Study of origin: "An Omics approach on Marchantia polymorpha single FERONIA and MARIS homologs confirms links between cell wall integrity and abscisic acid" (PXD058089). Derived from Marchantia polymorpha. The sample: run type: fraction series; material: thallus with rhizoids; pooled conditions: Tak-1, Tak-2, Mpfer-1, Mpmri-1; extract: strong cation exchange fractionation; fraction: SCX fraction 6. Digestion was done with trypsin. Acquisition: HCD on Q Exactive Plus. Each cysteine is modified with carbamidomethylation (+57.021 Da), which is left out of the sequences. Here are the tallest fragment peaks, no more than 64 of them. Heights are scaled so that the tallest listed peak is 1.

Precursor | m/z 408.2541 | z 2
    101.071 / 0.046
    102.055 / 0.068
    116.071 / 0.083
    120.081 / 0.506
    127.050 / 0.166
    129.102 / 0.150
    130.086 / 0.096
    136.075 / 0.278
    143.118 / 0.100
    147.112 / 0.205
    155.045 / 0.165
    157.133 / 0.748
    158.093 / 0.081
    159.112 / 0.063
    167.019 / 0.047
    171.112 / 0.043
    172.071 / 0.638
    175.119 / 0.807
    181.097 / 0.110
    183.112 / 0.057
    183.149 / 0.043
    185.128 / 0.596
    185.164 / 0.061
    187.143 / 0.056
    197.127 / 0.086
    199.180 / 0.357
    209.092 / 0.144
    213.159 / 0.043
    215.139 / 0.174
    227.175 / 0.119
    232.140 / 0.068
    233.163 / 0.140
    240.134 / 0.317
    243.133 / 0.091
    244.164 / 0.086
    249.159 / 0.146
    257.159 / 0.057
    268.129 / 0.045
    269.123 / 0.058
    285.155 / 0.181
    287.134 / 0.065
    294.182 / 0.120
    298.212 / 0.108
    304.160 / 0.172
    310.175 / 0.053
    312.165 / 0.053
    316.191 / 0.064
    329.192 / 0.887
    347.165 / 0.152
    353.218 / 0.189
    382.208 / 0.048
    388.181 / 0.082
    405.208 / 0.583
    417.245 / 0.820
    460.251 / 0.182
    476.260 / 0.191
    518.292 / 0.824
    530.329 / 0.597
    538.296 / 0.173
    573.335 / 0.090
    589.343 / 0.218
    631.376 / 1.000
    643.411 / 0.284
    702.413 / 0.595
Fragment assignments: 631.376 (y5+) | 518.292 (y4+) | 175.119 (y1+) | 157.133 (a2+) | 185.128 (b2+) | 702.413 (y6+) | 405.208 (y3+) | 304.160 (y2+) | 298.212 (b3+) | 388.181 (y3-NH3+) | 158.093 (y1-NH3+) | 102.055 (imm E) | 287.134 (y2-NH3+) | 316.191 (y5++)
Top candidate: LAIITER
Estimated confidence: confident, 99%
Could also be: -
Molecular formula: C36H66N10O11
Intensity explained: 39%
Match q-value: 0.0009
Order not shown by the fragments: none